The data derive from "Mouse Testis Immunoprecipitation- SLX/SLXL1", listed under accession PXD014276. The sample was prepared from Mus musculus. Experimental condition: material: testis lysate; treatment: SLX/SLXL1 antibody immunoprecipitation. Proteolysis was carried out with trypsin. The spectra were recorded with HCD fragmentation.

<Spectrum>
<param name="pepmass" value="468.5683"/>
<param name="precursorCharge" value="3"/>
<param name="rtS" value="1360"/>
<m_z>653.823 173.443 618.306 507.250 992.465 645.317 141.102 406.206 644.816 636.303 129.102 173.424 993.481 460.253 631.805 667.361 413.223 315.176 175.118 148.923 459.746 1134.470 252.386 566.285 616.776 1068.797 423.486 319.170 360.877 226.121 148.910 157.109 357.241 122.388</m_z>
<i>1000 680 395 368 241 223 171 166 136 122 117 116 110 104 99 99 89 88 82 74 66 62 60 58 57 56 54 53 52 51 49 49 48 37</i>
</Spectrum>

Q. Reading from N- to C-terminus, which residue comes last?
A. Arginine, written R.

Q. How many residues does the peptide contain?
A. 14 residues long.

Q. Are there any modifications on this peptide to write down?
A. Modifications to report: none.

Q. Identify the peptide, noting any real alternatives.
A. PASRPGTTETSSGR
How sure: 99%

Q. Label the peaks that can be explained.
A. a2 141.10 | y1-18 157.11 | y1 175.12 | internal ASR 315.18 | y3 319.17 | y4 406.21 | y5 507.25 | y12^2 618.31 | y6 636.30 | y13-18^2 644.82 | y13-17^2 645.32 | y13^2 653.82 | b7 667.36 | y10 992.47

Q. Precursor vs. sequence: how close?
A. Since the calculated m/z is 468.5673, the error works out to +2.1 ppm.

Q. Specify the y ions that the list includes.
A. y1, y3, y4, y5, y6, y10, y12 and y13.

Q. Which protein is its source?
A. Vinexin (Sorbs3, Q9R1Z8), residues 241 to 254.

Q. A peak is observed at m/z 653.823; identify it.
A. You are looking at y13^2 at m/z 653.823, which corresponds to the last 13 residues (ASRPGTTETSSGR), charge 2+.